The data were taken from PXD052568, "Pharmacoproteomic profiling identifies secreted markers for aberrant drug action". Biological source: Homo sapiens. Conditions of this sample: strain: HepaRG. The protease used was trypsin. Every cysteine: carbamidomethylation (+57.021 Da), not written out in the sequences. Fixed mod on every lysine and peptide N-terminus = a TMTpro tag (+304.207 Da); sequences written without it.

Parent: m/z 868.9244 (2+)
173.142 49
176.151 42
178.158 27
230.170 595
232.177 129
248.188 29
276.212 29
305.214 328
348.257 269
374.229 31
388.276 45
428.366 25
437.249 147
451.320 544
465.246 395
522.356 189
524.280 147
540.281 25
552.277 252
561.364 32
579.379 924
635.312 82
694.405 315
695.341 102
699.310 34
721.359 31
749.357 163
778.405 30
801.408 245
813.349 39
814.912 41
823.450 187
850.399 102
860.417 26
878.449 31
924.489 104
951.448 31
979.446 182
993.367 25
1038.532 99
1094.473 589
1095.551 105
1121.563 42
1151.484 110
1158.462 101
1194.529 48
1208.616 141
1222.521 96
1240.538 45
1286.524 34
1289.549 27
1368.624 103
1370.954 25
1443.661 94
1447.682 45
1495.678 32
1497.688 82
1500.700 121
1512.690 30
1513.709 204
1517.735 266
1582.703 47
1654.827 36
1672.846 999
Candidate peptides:
  CSM(ox)NTEDGAK | 0.99
Modified residues: oxidation on M3
Molecular formula: C57[13C]14H119N15[15N]4O26S2
Calculated monoisotopic mass: 1735.8366 Da
Error: -1.4 ppm
Bond coverage: 9 of 9
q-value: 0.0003
From protein: (E3-independent) E2 ubiquitin-conjugating enzyme (UBE2O, Q9C0C9)
Residues: 230-239
Species: Homo sapiens
Observed mass: 1735.834 Da
Residues the ladder does not order: none
Peak identities: y1 (451.320); y2 (522.356); y3 (579.379); y4 (694.405); y5 (823.450); y6 (924.489); y7 (1038.532); b1 (465.246); b2 (552.277); b3 (699.310); b4 (813.349); b7 (1158.462); b9 (1286.524); y3-H2O (561.364); b3-CH4SO (635.312); b4-CH4SO (749.357); b5-CH4SO (850.399); b6-CH4SO (979.446); b7-CH4SO (1094.473); a1 (437.249); a2 (524.280); parent-NH3^2 (860.417); tag ion (305.214)